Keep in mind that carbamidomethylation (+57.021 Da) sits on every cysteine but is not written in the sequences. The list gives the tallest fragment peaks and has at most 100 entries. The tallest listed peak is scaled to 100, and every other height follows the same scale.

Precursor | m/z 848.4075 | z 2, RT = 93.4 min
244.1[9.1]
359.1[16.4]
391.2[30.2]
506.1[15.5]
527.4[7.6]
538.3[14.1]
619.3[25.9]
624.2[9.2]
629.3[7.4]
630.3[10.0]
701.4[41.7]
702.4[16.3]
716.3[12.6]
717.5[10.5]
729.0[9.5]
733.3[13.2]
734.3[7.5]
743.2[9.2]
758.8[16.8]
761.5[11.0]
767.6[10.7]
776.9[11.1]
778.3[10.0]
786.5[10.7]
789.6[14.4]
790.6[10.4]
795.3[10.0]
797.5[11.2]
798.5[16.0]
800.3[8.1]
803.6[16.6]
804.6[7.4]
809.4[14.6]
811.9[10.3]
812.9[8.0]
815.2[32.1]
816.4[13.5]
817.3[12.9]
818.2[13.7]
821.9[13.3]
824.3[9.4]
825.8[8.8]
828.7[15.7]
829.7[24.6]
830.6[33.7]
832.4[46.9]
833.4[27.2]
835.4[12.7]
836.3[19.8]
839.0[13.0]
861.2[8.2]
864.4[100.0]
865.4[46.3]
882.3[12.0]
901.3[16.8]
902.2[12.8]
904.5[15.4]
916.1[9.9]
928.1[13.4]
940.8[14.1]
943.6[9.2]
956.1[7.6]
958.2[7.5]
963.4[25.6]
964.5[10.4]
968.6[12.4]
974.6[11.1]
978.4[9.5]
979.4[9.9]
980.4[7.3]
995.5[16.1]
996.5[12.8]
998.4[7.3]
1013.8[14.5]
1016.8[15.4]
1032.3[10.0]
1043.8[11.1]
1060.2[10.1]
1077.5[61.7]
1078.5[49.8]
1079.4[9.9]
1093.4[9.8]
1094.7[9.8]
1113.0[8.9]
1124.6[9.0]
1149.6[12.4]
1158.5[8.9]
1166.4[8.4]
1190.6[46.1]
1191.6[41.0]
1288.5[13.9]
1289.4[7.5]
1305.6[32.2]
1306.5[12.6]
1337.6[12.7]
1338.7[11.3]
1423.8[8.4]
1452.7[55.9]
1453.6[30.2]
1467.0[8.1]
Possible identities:
* DQDFLNVYYFFPK [near certain, 99%]
Molecular formula: C84H110N16O22
Intensity explained: 52%
From protein: Guanylate cyclase soluble subunit alpha-1 (Gucy1a1, Q9ERL9)
Location: 196-208
Precursor neutral mass: 1694.800 Da
Fragment annotation:
- 244.1: b2+ or y2+
- 359.1: b3+
- 391.2: y3+
- 506.1: b4+
- 538.3: y4+
- 619.3: b5+
- 701.4: y5+
- 702.4: y5+ iso1
- 733.3: b6+
- 734.3: b6+ iso1
- 832.4: b7+
- 833.4: b7+ iso1
- 864.4: y6+
- 865.4: y6+ iso1
- 963.4: y7+
- 964.5: y7+ iso1
- 978.4: b8-NH3+
- 995.5: b8+
- 996.5: b8+ iso1
- 1077.5: y8+
- 1078.5: y8+ iso1
- 1158.5: b9+
- 1190.6: y9+
- 1191.6: y9+ iso1
- 1288.5: b10-NH3+
- 1289.4: b10-NH3+ iso1
- 1305.6: b10+
- 1306.5: b10+ iso1
- 1337.6: y10+
- 1338.7: y10+ iso1
- 1452.7: y11+
- 1453.6: y11+ iso1

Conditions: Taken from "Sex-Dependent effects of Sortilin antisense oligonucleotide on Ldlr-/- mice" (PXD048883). This one is from Mus musculus. Recorded for this sample: material: aortic arch; genotype: Ldlr knockout; medium: high-fat diet; time: 15 weeks of treatment; treatment: control antisense oligonucleotide (ASO-CT). enzyme=trypsin. The measurements used Orbitrap Fusion Lumos as the mass spectrometer and CID for fragmentation. Fragment m/z values are accurate only to about 0.5.